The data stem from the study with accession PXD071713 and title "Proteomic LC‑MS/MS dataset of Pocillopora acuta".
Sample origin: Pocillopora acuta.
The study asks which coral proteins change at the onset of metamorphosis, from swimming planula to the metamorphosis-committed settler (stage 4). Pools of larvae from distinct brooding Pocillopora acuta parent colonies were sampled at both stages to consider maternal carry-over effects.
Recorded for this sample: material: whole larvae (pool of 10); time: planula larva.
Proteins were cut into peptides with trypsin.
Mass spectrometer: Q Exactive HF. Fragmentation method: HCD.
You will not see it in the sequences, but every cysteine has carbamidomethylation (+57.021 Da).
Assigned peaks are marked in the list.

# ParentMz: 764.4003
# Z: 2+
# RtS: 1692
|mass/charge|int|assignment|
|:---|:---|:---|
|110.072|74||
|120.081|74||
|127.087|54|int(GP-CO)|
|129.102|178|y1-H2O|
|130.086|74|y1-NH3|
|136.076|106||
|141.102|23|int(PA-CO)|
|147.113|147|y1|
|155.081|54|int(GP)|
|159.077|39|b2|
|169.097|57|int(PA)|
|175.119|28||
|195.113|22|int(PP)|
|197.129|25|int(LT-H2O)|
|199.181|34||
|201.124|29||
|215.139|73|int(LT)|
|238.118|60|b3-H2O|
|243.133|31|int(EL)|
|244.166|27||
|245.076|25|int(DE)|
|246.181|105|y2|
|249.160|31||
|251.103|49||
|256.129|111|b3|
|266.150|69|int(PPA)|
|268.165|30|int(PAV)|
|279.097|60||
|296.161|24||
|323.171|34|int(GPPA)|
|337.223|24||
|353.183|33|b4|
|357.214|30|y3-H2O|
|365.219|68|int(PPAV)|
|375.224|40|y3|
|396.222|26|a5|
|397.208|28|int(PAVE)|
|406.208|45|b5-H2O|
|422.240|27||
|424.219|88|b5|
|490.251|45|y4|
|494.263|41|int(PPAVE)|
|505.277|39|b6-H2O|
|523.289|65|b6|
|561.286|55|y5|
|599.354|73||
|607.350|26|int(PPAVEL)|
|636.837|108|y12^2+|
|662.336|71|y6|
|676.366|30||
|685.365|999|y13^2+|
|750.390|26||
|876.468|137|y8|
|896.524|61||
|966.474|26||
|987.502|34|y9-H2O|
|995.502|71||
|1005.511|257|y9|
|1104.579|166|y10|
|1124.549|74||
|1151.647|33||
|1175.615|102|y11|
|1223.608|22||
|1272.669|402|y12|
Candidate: TGPPAVELTTADEVK
Confidence in the match: almost certain
Modified residues: none; Calculated mass: 1526.7828 Da; Precursor mass error: +2.1 ppm; Explained intensity: 80%; Bond coverage: 12 of 14; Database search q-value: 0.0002